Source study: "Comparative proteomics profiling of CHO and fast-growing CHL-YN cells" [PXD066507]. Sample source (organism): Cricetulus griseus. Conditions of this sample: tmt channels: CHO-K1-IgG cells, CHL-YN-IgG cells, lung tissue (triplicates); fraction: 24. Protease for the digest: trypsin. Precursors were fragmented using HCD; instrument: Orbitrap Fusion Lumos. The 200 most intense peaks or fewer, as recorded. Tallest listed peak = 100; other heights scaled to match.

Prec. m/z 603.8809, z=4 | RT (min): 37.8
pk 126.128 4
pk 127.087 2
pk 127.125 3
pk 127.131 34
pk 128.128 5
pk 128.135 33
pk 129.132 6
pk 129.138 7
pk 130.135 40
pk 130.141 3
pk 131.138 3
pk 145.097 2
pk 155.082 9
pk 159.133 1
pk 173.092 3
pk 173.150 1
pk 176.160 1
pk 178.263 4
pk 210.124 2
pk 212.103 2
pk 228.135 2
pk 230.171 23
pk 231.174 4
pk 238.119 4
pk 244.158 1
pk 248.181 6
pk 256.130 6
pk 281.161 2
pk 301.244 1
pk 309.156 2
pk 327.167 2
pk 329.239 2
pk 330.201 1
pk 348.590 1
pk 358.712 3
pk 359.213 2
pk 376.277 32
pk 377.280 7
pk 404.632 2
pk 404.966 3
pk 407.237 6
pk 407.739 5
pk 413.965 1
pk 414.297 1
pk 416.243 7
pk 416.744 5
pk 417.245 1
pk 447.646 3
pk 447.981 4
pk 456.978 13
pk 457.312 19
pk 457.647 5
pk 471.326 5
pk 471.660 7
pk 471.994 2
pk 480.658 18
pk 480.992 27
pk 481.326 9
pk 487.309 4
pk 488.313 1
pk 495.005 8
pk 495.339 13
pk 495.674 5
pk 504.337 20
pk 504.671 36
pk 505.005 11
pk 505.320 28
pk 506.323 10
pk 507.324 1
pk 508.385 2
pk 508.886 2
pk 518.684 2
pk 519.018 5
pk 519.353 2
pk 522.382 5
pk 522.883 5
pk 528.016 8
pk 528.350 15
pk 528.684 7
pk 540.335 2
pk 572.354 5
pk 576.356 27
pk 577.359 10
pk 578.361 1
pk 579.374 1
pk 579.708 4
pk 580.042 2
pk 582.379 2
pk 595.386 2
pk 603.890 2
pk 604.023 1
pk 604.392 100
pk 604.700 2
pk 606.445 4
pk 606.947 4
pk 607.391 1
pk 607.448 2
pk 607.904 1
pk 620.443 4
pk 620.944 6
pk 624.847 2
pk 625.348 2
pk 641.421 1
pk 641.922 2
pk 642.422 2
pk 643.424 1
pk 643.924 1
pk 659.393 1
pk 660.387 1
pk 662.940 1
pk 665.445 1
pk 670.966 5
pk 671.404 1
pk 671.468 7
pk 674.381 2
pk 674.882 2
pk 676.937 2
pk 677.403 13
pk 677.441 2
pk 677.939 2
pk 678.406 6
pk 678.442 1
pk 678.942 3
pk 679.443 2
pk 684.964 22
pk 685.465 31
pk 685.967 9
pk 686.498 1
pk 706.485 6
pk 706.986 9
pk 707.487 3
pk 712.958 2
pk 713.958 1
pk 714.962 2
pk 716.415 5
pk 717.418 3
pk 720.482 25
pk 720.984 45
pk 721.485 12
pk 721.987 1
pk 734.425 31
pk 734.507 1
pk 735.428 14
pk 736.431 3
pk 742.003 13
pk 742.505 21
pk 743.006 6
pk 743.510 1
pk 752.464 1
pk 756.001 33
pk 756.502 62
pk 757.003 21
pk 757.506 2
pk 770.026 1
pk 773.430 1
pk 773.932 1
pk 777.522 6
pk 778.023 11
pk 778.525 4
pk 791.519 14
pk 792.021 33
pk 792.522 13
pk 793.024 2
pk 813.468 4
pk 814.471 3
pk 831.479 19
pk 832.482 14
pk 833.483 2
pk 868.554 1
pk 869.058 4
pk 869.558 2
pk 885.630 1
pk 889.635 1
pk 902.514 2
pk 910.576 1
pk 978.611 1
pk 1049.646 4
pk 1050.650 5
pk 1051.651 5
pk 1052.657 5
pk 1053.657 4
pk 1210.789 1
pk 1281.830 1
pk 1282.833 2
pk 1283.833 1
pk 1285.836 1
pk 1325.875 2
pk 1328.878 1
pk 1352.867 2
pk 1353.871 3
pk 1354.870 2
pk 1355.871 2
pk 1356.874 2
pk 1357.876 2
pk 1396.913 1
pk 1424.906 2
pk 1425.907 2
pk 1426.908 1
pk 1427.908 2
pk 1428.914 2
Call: (tmt)-VK(tmt)K(tmt)PVEAAAPGTAEK(tmt) (confidence 0.99)
Modified residues: a TMT 6/10/11-plex tag on the N-terminus, a TMT 6/10/11-plex tag on K2, a TMT 6/10/11-plex tag on K3 and a TMT 6/10/11-plex tag on K15 | Theoretical neutral mass: 2411.4923 Da | Mass error: +0.9 ppm | Matched intensity: 54% | Bond coverage: 13 of 14 | Observed mass: 2411.494 Da | Residues whose order the peaks leave open: P4-V5
Peak labels: 126.128 [reporter], 127.125 [reporter], 127.131 [reporter], 128.128 [reporter], 128.135 [reporter], 129.132 [reporter], 129.138 [reporter], 130.135 [reporter], 130.141 [reporter], 131.138 [reporter], 230.171 [cleaved tag], 231.174 [cleaved tag 13C], 238.119 [internal PGT-H2O], 244.158 [y2-H2O²⁺], 256.130 [internal PGT], 301.244 [a1], 327.167 [internal APGT], 329.239 [b1], 330.201 [y4-H2O²⁺], 348.590 [b3³⁺], 358.712 [y5-H2O²⁺], 359.213 [y5-H2O²⁺ 13C], 376.277 [y1], 377.280 [y1 13C], 407.237 [y6-H2O²⁺], 407.739 [y6-H2O²⁺ 13C], 413.965 [b5³⁺], 414.297 [b5³⁺ 13C], 416.243 [y6²⁺], 416.744 [y6²⁺ 13C], 417.245 [y6²⁺ 13C2], 456.978 [b6³⁺], 457.312 [b6³⁺ 13C], 457.647 [b6³⁺ 13C2], 480.658 [b7³⁺], 480.992 [b7³⁺ 13C], 481.326 [b7³⁺ 13C2], 487.309 [y2-H2O], 488.313 [y2-H2O 13C], 504.337 [b8³⁺], 504.671 [b8³⁺ 13C], 505.005 [b8³⁺ 13C2], 505.320 [y2], 506.323 [y2 13C], 507.324 [y2 13C2], 522.382 [b3²⁺], 522.883 [b3²⁺ 13C], 528.016 [b9³⁺], 576.356 [y3], 577.359 [y3 13C], 578.361 [y3 13C2], 579.374 [b11³⁺], 620.443 [b5²⁺], 659.393 [y4-H2O], 677.403 [y4], 678.406 [y4 13C], 684.964 [b6²⁺], 685.465 [b6²⁺ 13C], 685.967 [b6²⁺ 13C2], 686.498 [b2], 716.415 [y5-H2O], 717.418 [y5-H2O 13C], 720.482 [b7²⁺], 734.425 [y5], 735.428 [y5 13C], 736.431 [y5 13C2], 756.001 [b8²⁺], 791.519 [b9²⁺], 813.468 [y6-H2O], 814.471 [y6-H2O 13C], 831.479 [y6], 832.482 [y6 13C], 833.483 [y6 13C2], 868.554 [b11²⁺], 902.514 [y7]